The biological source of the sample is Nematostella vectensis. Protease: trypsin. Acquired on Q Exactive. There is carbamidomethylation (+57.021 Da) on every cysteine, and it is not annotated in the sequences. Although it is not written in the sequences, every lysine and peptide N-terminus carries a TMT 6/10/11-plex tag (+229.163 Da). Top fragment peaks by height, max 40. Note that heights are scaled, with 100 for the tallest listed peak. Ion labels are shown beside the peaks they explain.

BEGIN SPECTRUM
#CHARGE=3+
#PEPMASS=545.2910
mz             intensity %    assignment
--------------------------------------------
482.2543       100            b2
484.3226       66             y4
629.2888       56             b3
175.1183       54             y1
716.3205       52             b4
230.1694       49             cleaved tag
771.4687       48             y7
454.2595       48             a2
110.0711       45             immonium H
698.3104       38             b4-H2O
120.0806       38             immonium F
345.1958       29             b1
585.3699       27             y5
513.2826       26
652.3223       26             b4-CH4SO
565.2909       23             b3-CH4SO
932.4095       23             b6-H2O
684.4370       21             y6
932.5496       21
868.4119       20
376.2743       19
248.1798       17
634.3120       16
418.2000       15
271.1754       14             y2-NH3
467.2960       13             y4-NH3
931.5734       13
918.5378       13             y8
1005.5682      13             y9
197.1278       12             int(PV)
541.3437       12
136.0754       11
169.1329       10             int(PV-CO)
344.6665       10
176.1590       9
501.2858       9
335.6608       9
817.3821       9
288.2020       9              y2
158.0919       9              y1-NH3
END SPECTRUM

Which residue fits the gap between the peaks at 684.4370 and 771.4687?
The interval measures 87.0317 and matches serine (S), residue mass 87.0320.

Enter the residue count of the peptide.
12 residues in total.

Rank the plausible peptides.
DHM[Oxidation]SFSVTPVLR
Estimated probability: 99%

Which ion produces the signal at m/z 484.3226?
The signal at m/z 484.3226 is annotated y4: the last 4 residues (PVLR), charge 1+.

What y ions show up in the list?
y1, y2, y4, y5, y6, y7, y8 and y9.

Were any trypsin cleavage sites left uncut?
None.

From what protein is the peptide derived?
glutamyl aminopeptidase (NEMVEDRAFT_v1g207110, A7S5H5), residues 523 to 534.